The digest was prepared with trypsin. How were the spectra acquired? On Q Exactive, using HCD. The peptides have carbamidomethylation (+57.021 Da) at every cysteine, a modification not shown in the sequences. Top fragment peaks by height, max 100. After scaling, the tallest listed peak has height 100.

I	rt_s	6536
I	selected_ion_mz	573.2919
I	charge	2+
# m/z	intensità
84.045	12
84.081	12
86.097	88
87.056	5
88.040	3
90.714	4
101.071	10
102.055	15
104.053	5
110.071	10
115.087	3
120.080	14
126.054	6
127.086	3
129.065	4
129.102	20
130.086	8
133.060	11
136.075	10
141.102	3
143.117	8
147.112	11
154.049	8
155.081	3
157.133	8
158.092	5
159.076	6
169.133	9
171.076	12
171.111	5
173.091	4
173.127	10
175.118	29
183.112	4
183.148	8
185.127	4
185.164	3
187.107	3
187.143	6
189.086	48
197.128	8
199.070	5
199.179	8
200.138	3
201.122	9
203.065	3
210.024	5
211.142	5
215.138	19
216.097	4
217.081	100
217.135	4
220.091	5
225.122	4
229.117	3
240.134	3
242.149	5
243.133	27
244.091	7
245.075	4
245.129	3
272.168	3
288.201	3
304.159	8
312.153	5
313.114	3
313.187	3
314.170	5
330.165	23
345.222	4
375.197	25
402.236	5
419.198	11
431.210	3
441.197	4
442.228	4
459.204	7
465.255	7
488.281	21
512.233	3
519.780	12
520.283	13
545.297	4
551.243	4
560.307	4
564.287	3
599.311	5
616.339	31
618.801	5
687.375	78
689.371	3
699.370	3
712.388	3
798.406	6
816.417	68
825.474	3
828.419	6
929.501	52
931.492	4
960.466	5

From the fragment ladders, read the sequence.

The uncharged mass of the precursor at m/z 573.2919 (2+) is 1144.569 Da.

In the y series, reading runs from the C-terminus and begins at water plus a proton (19.018):
y1 175.118: +156.100 = R
y2 304.159: +129.041 = E
y3 375.197: +71.038 = A
y4 488.281: +113.084 = L/I
y5 616.339: +128.058 = Q
y6 687.375: +71.036 = A
y7 816.417: +129.042 = E
y8 929.501: +113.084 = L/I
Interval from the last y ion to the full peptide (MH+): 216.08 = a gap that may be D + T, or E + S (this step gives no order)

The b-ion series, read from the N-terminus, with a start of 1.007 (one proton):
b2 217.081: +216.074 = a gap that may be D + T, or E + S (this step gives no order)
b3 330.165: +113.084 = L/I
b4 459.204: +129.039 = E

Sequence with mass gaps: [gap 216.074]LEAQLAER. Any L could be I.

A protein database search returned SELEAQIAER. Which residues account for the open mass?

216.074 Da is SE, whose residues add up to 216.075.
Peptide mass: 1144.572 Da (calculated).

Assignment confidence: 0.99
Fragment annotation: 217.08 is b2, 86.10 is immonium L/I, 687.38 is y6, 816.42 is y7, 929.50 is y8, 189.09 is a2, 616.34 is y5, 175.12 is y1, 243.13 is internal-EL, 375.20 is y3, 330.17 is b3, 488.28 is y4, 215.14 is internal-EL-CO, 102.06 is immonium E, 84.05 is immonium E-H2O, 101.07 is immonium Q, 304.16 is y2, 157.13 is internal-IA-CO, 465.26 is y8++, 459.20 is b4, 798.41 is y7-H2O, 314.17 is internal-LEA, 199.07 is b2-H2O, 242.15 is internal-QI, 599.31 is y5-NH3, 312.15 is b3-H2O, 158.09 is y1-NH3, 442.23 is internal-LEAQ, 185.13 is internal-IA, 225.12 is internal-EL-H2O, 441.20 is b4-H2O, 512.23 is b5-H2O, 564.29 is parent-H2O++, 313.19 is internal-AQI, 431.21 is a4